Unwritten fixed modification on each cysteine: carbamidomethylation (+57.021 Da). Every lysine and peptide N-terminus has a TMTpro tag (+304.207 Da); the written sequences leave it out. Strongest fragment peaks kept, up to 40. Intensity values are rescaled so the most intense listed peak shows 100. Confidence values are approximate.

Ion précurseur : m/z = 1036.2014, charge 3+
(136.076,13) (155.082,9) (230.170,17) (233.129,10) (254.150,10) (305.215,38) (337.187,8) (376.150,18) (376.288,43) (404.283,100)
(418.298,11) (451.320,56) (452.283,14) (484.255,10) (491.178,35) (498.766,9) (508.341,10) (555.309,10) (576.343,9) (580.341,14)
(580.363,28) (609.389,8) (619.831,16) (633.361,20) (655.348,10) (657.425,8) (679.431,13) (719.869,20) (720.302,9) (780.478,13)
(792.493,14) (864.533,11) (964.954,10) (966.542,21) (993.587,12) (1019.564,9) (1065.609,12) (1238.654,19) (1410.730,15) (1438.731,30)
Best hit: RDFMAALEAEPYDDIVGETVEK (confident)
Modifications: only the fixed ones
Elemental formula: C125[13C]14H218N28[15N]4O45S
Theoretical neutral mass: 3105.5826 Da
Share of listed intensity explained: 53%
Backbone bonds with an ion: 13 of 21
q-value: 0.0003
Species: Rattus norvegicus
Observed mass: 3105.582 Da
Order not shown by the fragments: R1-D2, F3-A6, P11-D14, G17-E18
Matched peaks: y1 = 451.32, y2 = 580.36, y3 = 679.43, y4 = 780.48, y6 = 966.54, y7 = 1065.61, b2 = 576.34, b6^2+ = 498.77, b7^2+ = 555.31, b8 = 1238.65, b8^2+ = 619.83, b9^2+ = 655.35, b10 = 1438.73, b10^2+ = 719.87, b14^2+ = 964.95, a10 = 1410.73, internal PYD = 376.15, internal PYDD = 491.18, Y immonium = 136.08, whole tag = 305.22

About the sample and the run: Material from Rattus norvegicus was analysed. The sample: material: whole brain. Protein cleavage by trypsin. Acquired on Orbitrap Fusion with HCD.